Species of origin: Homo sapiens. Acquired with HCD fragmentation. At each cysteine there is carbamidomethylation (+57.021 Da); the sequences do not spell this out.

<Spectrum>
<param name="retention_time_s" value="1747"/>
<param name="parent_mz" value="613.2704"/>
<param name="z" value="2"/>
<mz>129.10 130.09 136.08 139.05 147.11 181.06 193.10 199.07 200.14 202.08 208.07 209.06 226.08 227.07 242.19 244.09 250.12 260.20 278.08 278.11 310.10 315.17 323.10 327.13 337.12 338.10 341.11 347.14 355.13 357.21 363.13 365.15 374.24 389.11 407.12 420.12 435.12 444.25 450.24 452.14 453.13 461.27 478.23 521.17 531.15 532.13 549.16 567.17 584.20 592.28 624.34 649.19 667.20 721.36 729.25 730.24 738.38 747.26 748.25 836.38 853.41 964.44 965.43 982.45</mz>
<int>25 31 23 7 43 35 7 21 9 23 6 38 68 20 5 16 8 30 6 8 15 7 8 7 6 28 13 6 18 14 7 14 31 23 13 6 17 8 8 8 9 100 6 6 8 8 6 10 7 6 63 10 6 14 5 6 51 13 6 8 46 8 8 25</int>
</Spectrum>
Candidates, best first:
* ENEDNYSNIK - 0.99
PTMs: none | Precursor error: +0.3 ppm | Cleavages seen: 8 of 9 | From protein: Phosphatidylinositol-3-phosphate phosphatase MTMR7 (MTMR7, Q9Y216) | Order not fixed by the main ion series: E1-N2
Assignments: y1-H2O = 129.10, y1-NH3 = 130.09, imm. Y = 136.08, y1 = 147.11, internal-SN = 202.08, b2-H2O = 226.08, b2-NH3 = 227.07, y2-H2O = 242.19, b2 = 244.09, internal-NY-CO = 250.12, y2 = 260.20, internal-NY = 278.11, internal-SNI = 315.17, internal-NYS-H2O = 347.14, b3-H2O = 355.13, y3-NH3 = 357.21, internal-NYS = 365.15, y3 = 374.24, y4-NH3 = 444.25, y4 = 461.27, internal-YSNI = 478.23, b5-H2O = 584.20, y5 = 624.34, y6-NH3 = 721.36, y6 = 738.38, b6-H2O = 747.26, y7-NH3 = 836.38, y7 = 853.41, y8-H2O = 964.44, y8-NH3 = 965.43, y8 = 982.45